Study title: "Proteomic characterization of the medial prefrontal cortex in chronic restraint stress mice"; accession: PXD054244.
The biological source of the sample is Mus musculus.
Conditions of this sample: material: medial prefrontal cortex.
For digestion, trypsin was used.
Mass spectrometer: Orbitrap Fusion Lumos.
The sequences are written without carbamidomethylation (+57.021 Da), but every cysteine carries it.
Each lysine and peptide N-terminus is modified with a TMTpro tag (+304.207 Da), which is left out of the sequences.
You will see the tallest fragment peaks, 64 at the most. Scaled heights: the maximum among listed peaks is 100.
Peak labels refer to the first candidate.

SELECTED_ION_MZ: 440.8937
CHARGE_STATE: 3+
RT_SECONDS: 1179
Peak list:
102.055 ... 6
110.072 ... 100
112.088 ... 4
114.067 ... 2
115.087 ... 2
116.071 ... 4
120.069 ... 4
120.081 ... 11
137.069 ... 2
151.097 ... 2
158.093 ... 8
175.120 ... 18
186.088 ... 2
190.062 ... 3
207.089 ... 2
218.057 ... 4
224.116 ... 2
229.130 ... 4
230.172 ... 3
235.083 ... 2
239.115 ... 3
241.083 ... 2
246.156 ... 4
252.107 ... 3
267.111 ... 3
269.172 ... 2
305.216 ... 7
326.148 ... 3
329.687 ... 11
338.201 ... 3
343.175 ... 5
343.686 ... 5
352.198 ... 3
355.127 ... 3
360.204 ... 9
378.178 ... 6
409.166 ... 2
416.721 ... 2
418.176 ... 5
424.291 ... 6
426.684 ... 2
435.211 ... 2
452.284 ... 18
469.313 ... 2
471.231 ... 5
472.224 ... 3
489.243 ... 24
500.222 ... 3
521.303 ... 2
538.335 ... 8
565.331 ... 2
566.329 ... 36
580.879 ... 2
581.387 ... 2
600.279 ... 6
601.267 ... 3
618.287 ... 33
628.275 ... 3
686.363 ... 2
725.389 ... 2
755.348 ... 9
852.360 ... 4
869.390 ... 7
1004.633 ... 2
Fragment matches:
ion	m/z
y1 +R	175.120
y2 +A	246.156
y3 +N	360.204
y4 +E	489.243
y5 +E	618.287
y6 +H	755.348
y6^2+	378.178
y7 +N	869.390
b1 +F	452.284
b2 +N	566.329
b3^2+ +H	352.198
b4^2+ +E	416.721
y1-17	158.093
y2-17	229.130
y3-17	343.175
y4-18	471.231
y5-18	600.279
y5-17	601.267
y7-17	852.360
y7-17^2+	426.684
b3-17	686.363
b3-17^2+	343.686
a1	424.291
a2	538.335
int(NA)	186.088
int(HE-28)	239.115
int(HE)	267.111
imm E	102.055
imm H	110.072
imm R-17	112.088
imm F	120.081
tag ion	305.216
Proposed peptides:
  FNHEENAR 0.99
Molecular formula: C50[13C]7H86N16[15N]2O18; Cleavages seen: 7 of 7; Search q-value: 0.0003; Taxon: Mus musculus; Precursor neutral mass: 1319.659 Da